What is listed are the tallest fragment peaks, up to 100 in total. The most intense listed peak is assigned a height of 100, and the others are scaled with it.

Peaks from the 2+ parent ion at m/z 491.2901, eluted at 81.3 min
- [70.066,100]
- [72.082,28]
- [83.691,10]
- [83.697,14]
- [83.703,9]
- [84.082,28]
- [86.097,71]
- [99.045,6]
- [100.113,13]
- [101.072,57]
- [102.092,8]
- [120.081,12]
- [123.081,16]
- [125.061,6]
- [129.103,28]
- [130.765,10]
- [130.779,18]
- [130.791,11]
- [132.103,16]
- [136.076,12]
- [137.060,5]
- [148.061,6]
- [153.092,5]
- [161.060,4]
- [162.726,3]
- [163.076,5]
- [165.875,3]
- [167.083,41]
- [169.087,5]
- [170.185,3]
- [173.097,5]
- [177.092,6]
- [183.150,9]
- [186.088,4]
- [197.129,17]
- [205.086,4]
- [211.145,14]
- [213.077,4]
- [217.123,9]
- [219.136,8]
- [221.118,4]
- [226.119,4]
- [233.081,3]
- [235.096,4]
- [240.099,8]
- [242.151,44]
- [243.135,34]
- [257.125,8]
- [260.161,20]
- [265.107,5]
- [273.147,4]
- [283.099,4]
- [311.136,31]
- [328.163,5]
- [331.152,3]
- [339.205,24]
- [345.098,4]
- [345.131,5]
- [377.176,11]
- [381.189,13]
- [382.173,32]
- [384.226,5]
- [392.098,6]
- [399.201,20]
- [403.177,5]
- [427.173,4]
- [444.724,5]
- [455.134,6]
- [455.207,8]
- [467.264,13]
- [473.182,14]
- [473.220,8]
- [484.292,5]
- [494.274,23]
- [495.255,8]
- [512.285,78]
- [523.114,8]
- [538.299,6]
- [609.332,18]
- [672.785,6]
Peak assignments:
* 132.103 = y1 +I
* 260.161 = y2 +Q
* 257.125 = b2 +QQ
* 328.163 = b3 +A
* 399.201 = b4 +A
* 512.285 = b5 +I
* 609.332 = b6 +P
* 242.151 = y2-H2O
* 243.135 = y2-NH3
* 240.099 = b2-NH3
* 311.136 = b3-NH3
* 381.189 = b4-H2O
* 382.173 = b4-NH3
* 494.274 = b5-H2O
* 495.255 = b5-NH3
* 101.072 = a1
* 484.292 = a5
* 183.150 = int IP-CO
* 211.145 = int IP
* 339.205 = int PIQ
* 384.226 = int QAAI
* 70.066 = immonium P
* 86.097 = immonium L/I
First choice: QQAAIPIQI (99%)
PTMs: none
Molecular formula: C44H76N12O13
Share of listed intensity explained: 56%
Backbone bonds with an ion: 7 of 8
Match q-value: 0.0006
Source protein: Large proline-rich protein BAG6 (BAG6, P46379)
Species: Homo sapiens
Precursor neutral mass: 980.566 Da
Residues whose order the peaks leave open: none

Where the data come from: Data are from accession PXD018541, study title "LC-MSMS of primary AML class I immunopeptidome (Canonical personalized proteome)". Material from Homo sapiens was analysed. Experimental condition: material: leukemic blasts; clinical group: acute myeloid leukemia; extract: MHC class I peptides. The analysis was done without digesting the sample with a protease. Acquisition was done on Q Exactive HF.